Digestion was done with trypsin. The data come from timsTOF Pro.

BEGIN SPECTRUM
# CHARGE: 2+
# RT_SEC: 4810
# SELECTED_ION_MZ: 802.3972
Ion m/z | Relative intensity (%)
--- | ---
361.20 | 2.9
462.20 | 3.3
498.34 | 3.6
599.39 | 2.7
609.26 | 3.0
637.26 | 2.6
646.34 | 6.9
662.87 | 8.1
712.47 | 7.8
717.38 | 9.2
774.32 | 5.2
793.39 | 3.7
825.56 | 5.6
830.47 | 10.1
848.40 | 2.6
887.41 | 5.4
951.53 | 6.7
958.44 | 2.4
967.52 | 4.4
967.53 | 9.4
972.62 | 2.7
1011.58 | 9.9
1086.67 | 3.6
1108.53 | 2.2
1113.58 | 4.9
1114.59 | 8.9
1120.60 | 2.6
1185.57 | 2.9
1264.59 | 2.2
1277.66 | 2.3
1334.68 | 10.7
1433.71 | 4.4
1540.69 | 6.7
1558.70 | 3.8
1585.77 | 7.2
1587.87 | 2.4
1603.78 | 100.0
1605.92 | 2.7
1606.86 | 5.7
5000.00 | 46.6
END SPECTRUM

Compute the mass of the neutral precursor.
Taking the proton mass 1.00728 off the m/z and then multiplying by 2 gives 1602.780 Da.

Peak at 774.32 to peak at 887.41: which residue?
The interval measures 113.09 and matches leucine or isoleucine (L/I), residue mass 113.08.

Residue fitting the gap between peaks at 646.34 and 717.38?
That is a gap of 71.04, so it matches alanine (A) (residue mass 71.04).

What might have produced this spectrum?
GPDGYFHLAWVWR
Confidence in the match: firm, 99%

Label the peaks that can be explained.
y2: 361.20
b6: 637.26
y4: 646.34
y5: 717.38
b7: 774.32
precursor-H2O++: 793.39
y6: 830.47
b8: 887.41
b9: 958.44
y7: 967.52
y8: 1114.59
y9: 1277.66
y10: 1334.68
precursor: 1603.78

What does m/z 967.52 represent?
The peak at m/z 967.52 comes from y7, that is, the last 7 residues (HLAWVWR), charge 1+.

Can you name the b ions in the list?
b6, b7, b8 and b9.

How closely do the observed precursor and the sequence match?
The theoretical value, m/z 802.3939, yields a relative error of +4.2 ppm.

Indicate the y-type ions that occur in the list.
y2, y4, y5, y6, y7, y8, y9 and y10.